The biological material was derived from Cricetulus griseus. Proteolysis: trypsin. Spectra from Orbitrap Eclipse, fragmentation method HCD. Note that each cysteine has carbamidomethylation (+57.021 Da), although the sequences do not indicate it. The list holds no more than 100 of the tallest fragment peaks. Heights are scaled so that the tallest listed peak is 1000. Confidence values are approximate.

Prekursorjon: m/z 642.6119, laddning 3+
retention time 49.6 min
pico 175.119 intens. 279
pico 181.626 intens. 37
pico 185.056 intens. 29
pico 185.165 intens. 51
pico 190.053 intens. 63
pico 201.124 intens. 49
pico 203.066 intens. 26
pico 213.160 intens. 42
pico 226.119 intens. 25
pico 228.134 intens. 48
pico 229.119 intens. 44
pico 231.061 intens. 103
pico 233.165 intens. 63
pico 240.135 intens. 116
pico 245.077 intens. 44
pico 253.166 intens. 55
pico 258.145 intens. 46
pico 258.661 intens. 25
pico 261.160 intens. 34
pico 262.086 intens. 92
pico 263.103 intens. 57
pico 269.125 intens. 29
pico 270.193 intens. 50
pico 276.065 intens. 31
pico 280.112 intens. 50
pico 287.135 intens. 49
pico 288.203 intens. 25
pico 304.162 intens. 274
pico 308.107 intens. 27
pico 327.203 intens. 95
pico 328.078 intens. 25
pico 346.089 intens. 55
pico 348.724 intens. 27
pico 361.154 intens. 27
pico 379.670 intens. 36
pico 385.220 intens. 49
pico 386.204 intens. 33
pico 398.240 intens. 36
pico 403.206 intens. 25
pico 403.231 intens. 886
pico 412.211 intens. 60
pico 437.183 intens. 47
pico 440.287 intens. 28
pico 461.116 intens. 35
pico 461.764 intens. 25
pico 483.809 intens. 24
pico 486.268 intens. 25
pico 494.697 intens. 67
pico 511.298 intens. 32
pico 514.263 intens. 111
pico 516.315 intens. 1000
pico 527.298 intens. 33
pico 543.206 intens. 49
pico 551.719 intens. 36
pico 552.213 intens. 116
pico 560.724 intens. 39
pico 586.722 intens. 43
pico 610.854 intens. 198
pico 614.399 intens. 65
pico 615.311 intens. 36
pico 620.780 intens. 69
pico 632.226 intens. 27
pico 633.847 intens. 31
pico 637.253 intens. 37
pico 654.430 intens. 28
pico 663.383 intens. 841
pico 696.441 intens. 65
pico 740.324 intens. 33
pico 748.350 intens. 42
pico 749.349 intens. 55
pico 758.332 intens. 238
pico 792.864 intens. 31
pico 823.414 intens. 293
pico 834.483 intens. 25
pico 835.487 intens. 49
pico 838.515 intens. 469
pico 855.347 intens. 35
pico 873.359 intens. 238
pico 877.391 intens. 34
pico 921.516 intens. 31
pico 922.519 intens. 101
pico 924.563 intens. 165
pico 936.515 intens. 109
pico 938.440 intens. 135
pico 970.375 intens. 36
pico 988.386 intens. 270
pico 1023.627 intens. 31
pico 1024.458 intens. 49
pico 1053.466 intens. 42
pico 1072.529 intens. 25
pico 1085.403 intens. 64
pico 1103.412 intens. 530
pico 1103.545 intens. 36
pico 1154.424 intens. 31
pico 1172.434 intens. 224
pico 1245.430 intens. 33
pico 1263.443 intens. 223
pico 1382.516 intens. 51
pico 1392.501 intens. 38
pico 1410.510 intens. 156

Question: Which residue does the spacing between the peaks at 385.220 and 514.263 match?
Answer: The gap comes to 129.043. The residue that fits is glutamate (E), residue mass 129.043.

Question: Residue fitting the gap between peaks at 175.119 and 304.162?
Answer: The residue matching the gap of 129.043 is glutamate (E), residue mass 129.043.

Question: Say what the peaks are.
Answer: y1 +R 175.12, y2 +E 304.16, y3 +V 403.23, y4 +I 516.32, y4(2+) 258.66, y5 +F 663.38, y6 +C 823.41, y6(2+) 412.21, y7 +D 938.44, y8 +D 1053.47, b2 +LR 270.19, b3 +D 385.22, b4 +E 514.26, b6 +ED 758.33, b6(2+) 379.67, b7 +D 873.36, b7(2+) 437.18, b8 +D 988.39, b8(2+) 494.70, b9 +D 1103.41, b9(2+) 552.21, b10 +C 1263.44, b10(2+) 632.23, b11 +F 1410.51, y2-NH3 287.14, y3-NH3 386.20, y6-H2O(2+) 403.21, b2-NH3 253.17, b6-H2O 740.32, b7-H2O 855.35, b8-H2O 970.38, b9-H2O 1085.40, b9-H2O(2+) 543.21, b10-H2O 1245.43, b11-H2O 1392.50, a4 486.27, a11 1382.52, int. IV-CO 185.17, int. VE-CO 201.12, int. DD-CO 203.07, int. IV 213.16, int. VE 229.12, int. DD 231.06, int. FI-CO 233.17, int. DE 245.08, int. FI 261.16, int. DC 276.07, int. CF-CO 280.11, int. CF 308.11, int. DDD 346.09, int. DDDD 461.12

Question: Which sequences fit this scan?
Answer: LRDEEDDDDCFIVER (0.99)

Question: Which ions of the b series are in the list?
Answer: b2, b3, b4, b6, b7, b8, b9, b10 and b11.